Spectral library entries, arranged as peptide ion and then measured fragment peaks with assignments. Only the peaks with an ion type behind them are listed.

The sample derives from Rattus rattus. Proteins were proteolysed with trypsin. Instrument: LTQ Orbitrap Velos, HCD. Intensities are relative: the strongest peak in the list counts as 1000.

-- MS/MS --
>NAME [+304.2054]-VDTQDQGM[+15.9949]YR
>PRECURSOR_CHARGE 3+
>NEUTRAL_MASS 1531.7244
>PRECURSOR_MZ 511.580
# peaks
- 101.0710; 181 [imm Q]
- 136.0757; 83 [imm Y]
- 158.0922; 71 [y1-NH3]
- 175.1190; 295 [y1]
- 305.2085; 271 [cleaved tag]
- 321.1555; 101 [y2-NH3]
- 338.1819; 193 [y2]
- 376.2822; 127 [a1]
- 404.2769; 892 [b1]
- 478.2407; 566 [y4-CH4SO]
- 519.3043; 1000 [b2]
- 542.2389; 408 [y4]
- 602.3390; 215 [b3-H2O]
- 606.2994; 512 [y5-CH4SO]
- 620.3527; 129 [b3]
- 653.2725; 112 [y5-NH3]
- 670.2982; 175 [y5]
- 721.3265; 508 [y6-CH4SO]
- 785.3235; 186 [y6]
- 849.3874; 60 [y7-CH4SO]
Est. probability: 99%

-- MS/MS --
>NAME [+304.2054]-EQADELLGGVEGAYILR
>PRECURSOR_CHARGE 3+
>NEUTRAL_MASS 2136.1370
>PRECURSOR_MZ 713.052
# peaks
- 102.0549; 118 [imm E]
- 129.1021; 119 [int GV-CO]
- 136.0756; 267 [imm Y]
- 157.0975; 36 [int GV]
- 158.0922; 56 [y1-NH3]
- 171.1127; 62 [int LG]
- 175.1189; 359 [y1]
- 187.0710; 76 [int AD]
- 199.1804; 56 [int LL-CO]
- 214.1185; 49 [int GGV]
- 227.1750; 36 [int LL]
- 228.1342; 64 [int LGG]
- 229.1177; 39 [int VE]
- 245.0768; 124 [int DE]
- 249.1597; 67 [int YI-CO]
- 258.1083; 100 [int EGA]
- 271.1764; 129 [y2-NH3]
- 277.1545; 45 [int YI]
- 288.2029; 117 [y2]
- 292.1291; 145 [int GAY]
- 305.2086; 39 [cleaved tag]
- 384.2603; 41 [y3-NH3]
- 401.2870; 84 [y3]
- 405.2133; 50 [int GAYI]
- 421.1713; 64 [int EGAY]
- 434.2516; 489 [b1]
- 534.3137; 37 [a2]
- 562.3101; 309 [b2]
- 564.3507; 90 [y4]
- 605.3520; 45 [a3]
- 633.3475; 232 [b3]
- 635.3872; 61 [y5]
- 692.4083; 469 [y6]
- 730.3627; 42 [b4-H2O]
- 748.3745; 693 [b4]
- 803.4410; 59 [y7-H2O]
- 821.4512; 345 [y7]
- 849.4220; 179 [a5]
- 877.4160; 1000 [b5]
- 920.5205; 48 [y8]
- 962.5065; 80 [a6]
- 977.5402; 122 [y9]
- 990.5006; 303 [b6]
- 1034.5616; 386 [y10]
- 1147.6448; 62 [y11]
Est. probability: 99%

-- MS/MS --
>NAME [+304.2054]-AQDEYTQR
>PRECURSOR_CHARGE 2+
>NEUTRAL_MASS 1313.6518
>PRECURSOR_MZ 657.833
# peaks
- 101.0708; 260 [imm Q]
- 102.0548; 288 [imm E]
- 112.0869; 167 [imm R-NH3]
- 136.0755; 1000 [imm Y]
- 158.0920; 290 [y1-NH3]
- 175.1187; 871 [y1]
- 286.1499; 225 [y2-NH3]
- 303.1740; 146 [y2]
- 376.2468; 363 [b1]
- 404.2260; 140 [y3]
- 567.2878; 126 [y4]
- 619.3318; 217 [b3]
- 696.3277; 124 [y5]
Est. probability: 99%